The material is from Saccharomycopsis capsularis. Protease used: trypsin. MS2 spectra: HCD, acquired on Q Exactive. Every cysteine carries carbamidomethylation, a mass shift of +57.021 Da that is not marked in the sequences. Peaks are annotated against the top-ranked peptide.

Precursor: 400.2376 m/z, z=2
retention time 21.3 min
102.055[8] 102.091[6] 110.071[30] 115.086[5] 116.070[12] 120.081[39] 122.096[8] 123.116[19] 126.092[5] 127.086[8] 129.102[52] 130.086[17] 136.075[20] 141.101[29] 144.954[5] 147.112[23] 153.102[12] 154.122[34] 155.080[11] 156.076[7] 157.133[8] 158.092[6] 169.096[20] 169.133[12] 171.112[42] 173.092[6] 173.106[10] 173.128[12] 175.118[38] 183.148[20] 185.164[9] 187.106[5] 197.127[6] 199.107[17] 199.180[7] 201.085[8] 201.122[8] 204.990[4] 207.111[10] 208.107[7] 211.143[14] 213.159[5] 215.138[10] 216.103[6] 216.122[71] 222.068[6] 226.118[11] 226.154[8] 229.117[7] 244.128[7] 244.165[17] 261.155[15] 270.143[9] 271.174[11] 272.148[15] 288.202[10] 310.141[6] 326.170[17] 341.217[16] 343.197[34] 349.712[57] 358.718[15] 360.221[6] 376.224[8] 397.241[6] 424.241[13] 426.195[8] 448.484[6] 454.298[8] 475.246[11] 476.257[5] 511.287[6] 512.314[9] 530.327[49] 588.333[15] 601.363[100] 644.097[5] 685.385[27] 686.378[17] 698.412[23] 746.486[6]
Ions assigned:
175.118,y1 +R
288.202,y2 +I
530.327,y4 +EL
601.363,y5 +A
698.412,y6 +P
349.712,y6++
199.107,b2 +TP
270.143,b3 +A
158.092,y1-NH3
271.174,y2-NH3
512.314,y4-H2O
171.112,a2
102.055,E immonium
Leading candidate: TPAELIR [confident]
Modified residues: none; Formula: C35H62N10O11; Monoisotopic mass: 798.4600 Da; Error: +0.9 ppm; Intensity explained: 29%; Cleavages seen: 5 of 6; From protein: Hym1 protein (DASC09_051430, A0AAV5QSC3); Location: 11-17; Neutral mass: 798.461 Da